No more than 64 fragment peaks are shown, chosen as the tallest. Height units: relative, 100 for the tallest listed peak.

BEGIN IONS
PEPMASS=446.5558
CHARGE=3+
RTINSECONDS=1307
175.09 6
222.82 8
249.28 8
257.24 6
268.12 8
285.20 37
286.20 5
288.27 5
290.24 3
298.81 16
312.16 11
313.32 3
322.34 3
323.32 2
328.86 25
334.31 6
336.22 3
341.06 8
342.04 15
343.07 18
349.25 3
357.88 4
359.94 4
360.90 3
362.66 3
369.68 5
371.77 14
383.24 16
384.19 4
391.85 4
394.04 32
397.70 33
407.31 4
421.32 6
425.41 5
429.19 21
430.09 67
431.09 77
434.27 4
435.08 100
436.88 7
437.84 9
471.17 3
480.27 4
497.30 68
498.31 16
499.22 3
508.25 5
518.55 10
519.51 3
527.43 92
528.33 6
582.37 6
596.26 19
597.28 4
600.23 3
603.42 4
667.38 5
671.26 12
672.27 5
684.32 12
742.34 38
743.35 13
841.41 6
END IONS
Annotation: y1 (175.09), y2 (312.16), y3 (383.24), y4 (497.30), y5 2+ (298.81), y6 (667.38), y6 2+ (334.31), y7 2+ (369.68), y8 2+ (434.27), y10 2+ (527.43), y11 3+ (397.70), b2 (285.20), b3 (342.04), b4 (471.17), b5 (600.23), b6 (671.26), b6 2+ (336.22), b7 (742.34), b7 2+ (371.77), b8 (841.41), b8 2+ (421.32), y4-NH3 (480.27), b2-NH3 (268.12), a2 (257.24), y5 or y11 2+ (596.26), y3 iso1 (384.19), y4 iso1 (498.31), b6 iso1 (672.27), b7 iso1 (743.35)
Sequence: FHGEEAAVNAHR - confident, 99%
Modified residues: none
Error: +13.7 ppm
Share of listed intensity explained: 49%
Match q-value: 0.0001

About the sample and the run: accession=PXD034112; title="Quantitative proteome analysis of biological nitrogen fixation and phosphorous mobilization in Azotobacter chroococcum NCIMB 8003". The sample: organism: Azotobacter chroococcum; strain: NCIMB 8003; material: cells. The digestion used trypsin. Fragmentation by CID; spectra measured on Orbitrap Fusion. Fragment masses are of low resolution, good to about 0.5 m/z.